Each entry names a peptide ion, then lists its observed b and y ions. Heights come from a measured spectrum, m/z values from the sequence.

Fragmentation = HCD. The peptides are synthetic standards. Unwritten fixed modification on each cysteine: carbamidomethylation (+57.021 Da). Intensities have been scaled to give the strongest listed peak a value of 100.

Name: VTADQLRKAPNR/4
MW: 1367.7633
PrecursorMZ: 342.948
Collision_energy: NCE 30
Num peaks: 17
175.119 12 y1
193.611 3 y3²⁺
201.123 3 b2
289.162 2 y2
328.202 2 y8³⁺
366.544 3 y9³⁺
371.228 5 y6²⁺
386.215 18 y3
390.223 5 y10³⁺
423.906 1 y11³⁺
427.770 11 y7²⁺
457.252 7 y4
491.799 43 y8²⁺
540.812 14 b10²⁺
549.312 100 y9²⁺
584.831 55 y10²⁺
585.347 33 y5

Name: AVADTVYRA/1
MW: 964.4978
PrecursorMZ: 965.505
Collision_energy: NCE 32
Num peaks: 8
171.113 4 b2
242.150 4 b3
409.219 7 y3
458.225 21 b5
557.293 10 b6
609.336 100 y5
876.457 15 b8
894.468 82 y8

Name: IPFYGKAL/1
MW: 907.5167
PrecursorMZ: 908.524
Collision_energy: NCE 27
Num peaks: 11
211.144 11 b2
331.234 11 y3
358.213 15 b3
388.255 15 y4
521.276 17 b4
551.319 28 y5
578.297 15 b5
698.387 13 y6
706.392 100 b6
777.429 75 b7
795.440 47 y7

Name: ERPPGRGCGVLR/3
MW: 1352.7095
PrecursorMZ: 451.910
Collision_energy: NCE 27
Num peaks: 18
175.119 15 y1
286.151 20 b2
288.203 3 y2
302.665 1 y5²⁺
347.193 4 b6²⁺
387.271 2 y3
409.227 43 y7²⁺
444.293 7 y4
455.719 1 b8²⁺
480.257 2 b4
484.230 2 b9²⁺
486.264 9 y9²⁺
533.764 12 b10²⁺
534.790 100 y10²⁺
537.278 2 b5
590.306 20 b11²⁺
604.324 5 y5
661.345 6 y6

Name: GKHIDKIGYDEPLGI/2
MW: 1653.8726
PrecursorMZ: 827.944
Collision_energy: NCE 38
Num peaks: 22
132.102 11 y1
186.124 35 b2
189.123 20 y2
302.207 25 y3
323.183 39 b3
396.740 7 b7²⁺
399.260 100 y4
436.267 60 b4
506.782 11 b9²⁺
528.303 5 y5
551.294 44 b5
564.296 25 b10²⁺
628.817 14 b11²⁺
677.344 17 b12²⁺
679.389 18 b6
792.473 26 b7
806.393 5 y7
849.494 16 b8
1012.557 13 b9
1127.584 19 b10
1219.620 11 y11
1256.627 35 b11

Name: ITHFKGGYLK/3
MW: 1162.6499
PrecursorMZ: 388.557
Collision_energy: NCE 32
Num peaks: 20
147.113 83 y1
215.139 11 b2
260.197 35 y2
314.184 2 b5²⁺
333.203 4 y6²⁺
352.198 10 b3
406.737 9 y7²⁺
423.260 9 y3
452.737 4 b8²⁺
475.266 74 y8²⁺
480.282 13 y4
499.266 6 b4
525.790 47 y9²⁺
537.303 77 y5
665.398 56 y6
684.383 8 b6
741.404 2 b7
812.466 100 y7
904.468 10 b8
949.525 2 y8

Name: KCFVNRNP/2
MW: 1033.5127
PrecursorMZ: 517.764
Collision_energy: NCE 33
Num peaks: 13
116.071 24 y1
230.114 4 y2
289.133 21 b2
386.215 5 y3
403.211 8 b6²⁺
436.201 5 b3
460.232 16 b7²⁺
500.258 21 y4
599.326 33 y5
746.394 75 y6
805.414 7 b6
906.425 100 y7
919.457 8 b7

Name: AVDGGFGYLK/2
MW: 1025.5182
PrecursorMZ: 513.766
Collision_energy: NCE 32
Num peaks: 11
147.113 5 y1
171.113 27 b2
260.197 6 y2
286.140 4 b3
423.260 4 y3
480.282 8 y4
627.350 4 y5
684.372 6 y6
741.393 22 y7
856.420 100 y8
955.488 2 y9

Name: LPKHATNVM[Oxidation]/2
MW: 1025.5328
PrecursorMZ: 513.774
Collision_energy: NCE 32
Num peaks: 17
166.053 100 y1
211.144 5 b2
265.122 19 y2
339.239 5 b3
379.165 2 y3
381.716 11 b7²⁺
431.251 16 b8²⁺
457.232 31 y8²⁺
476.298 2 b4
480.212 2 y4
547.335 7 b5
648.383 5 b6
688.308 6 y6
762.426 20 b7
816.403 7 y7
861.494 29 b8
913.456 11 y8

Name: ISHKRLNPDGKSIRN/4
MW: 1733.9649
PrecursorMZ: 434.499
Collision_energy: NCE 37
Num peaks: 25
133.061 3 y1
201.123 6 b2
289.162 14 y2
309.190 3 y5²⁺
311.693 2 b5²⁺
337.701 16 y6²⁺
402.246 20 y3
425.256 5 b7²⁺
443.741 10 y8²⁺
466.604 3 y12³⁺
473.783 1 b8²⁺
489.278 100 y4
512.290 7 y13³⁺
531.296 6 b9²⁺
541.301 12 y14³⁺
559.807 2 b10²⁺
617.373 4 y5
622.378 4 b5
635.355 7 y11²⁺
674.394 25 y6
699.402 22 y12²⁺
789.421 9 y7
849.505 4 b7
886.474 8 y8
1113.601 2 y10

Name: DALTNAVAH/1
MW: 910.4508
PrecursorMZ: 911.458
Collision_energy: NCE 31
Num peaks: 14
156.077 64 y1
187.071 6 b2
227.114 79 y2
300.155 16 b3
326.182 33 y3
397.219 20 y4
401.203 18 b4
511.262 18 y5
515.246 8 b5
586.283 100 b6
612.310 17 y6
685.352 17 b7
756.389 9 b8
796.431 4 y8